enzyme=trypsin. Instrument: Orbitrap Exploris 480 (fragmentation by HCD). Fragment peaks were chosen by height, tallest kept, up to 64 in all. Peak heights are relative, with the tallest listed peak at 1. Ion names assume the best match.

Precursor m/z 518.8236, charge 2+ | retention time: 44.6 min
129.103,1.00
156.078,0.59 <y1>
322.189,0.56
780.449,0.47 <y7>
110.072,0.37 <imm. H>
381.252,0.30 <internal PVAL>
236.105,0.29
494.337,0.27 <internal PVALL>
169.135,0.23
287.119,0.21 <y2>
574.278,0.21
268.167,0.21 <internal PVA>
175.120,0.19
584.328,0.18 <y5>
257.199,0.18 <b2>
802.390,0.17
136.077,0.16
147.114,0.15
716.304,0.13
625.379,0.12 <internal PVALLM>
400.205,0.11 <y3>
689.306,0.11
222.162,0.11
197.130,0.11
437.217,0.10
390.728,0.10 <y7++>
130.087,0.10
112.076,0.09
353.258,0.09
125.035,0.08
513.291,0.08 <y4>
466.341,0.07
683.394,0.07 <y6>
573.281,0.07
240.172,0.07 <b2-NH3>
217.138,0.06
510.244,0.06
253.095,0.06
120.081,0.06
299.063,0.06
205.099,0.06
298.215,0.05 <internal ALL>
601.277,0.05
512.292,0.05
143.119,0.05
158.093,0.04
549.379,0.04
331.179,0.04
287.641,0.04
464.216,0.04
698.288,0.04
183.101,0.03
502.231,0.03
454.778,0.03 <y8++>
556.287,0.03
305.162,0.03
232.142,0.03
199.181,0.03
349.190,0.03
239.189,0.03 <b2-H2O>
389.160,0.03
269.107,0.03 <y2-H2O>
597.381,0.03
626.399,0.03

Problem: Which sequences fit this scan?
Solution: KKPVALLMH (very strong, 99%)

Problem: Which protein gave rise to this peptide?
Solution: Egg-specific protein (693022, Q17219), residues 232 to 240.

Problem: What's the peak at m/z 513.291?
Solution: m/z: 513.291 | Ion: y4 | Description: the last 4 residues (LLMH), charge 1+